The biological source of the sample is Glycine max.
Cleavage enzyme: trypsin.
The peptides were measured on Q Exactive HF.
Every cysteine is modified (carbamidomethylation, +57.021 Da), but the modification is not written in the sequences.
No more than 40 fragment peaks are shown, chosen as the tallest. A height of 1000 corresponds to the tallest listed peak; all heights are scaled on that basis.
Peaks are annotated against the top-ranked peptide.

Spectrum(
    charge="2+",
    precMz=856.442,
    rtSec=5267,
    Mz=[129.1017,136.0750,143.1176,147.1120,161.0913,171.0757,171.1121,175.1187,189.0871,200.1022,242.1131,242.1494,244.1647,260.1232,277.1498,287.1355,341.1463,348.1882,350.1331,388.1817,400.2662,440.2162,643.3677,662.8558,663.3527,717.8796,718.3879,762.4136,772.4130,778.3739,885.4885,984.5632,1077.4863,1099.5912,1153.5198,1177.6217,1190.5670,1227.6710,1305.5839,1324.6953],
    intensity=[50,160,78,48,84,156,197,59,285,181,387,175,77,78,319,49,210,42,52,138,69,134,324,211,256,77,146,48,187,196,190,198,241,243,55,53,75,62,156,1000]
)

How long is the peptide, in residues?
15 residues.

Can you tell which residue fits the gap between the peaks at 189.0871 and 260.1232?
Subtraction gives 71.0361, which matches the residue mass of alanine (A) (71.0371).

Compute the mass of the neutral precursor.
With 1.00728 as the proton mass, (m/z − 1.00728) × 2 = 1710.869 Da.

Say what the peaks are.
147.11 is y1+, 244.16 is y2+, 400.27 is y3+, 643.37 is y5+, 772.41 is y6+, 885.49 is y7+, 984.56 is y8+, 1099.59 is y9+, 1227.67 is y10+, 1324.70 is y11+, 662.86 is y11++, 762.41 is y13++, 189.09 is b2+, 260.12 is b3+, 388.18 is b4+, 129.10 is y1-H2O+, 717.88 is y12-H2O++, 171.08 is b2-H2O+, 242.11 is b3-H2O+, 161.09 is a2+, 200.10 is internal AQ, 287.14 is internal SAQ, 341.15 is internal PQD, 440.22 is internal PQDV, 663.35 is y11++ iso1

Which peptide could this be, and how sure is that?
TSAQPQDVIEGWRPK
Confidence in the match: 99%

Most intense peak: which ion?
m/z 1324.6953 is y11+: the last 11 residues (PQDVIEGWRPK), charge 1+.

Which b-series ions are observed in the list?
b2, b3 and b4.

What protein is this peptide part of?
DHAR class glutathione S-transferase (DHAR3, C6TGU0), residues 244 to 258; it is shared, with other genes numbering 2.

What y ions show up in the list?
y1, y2, y3, y5, y6, y7, y8, y9, y10, y11 and y13.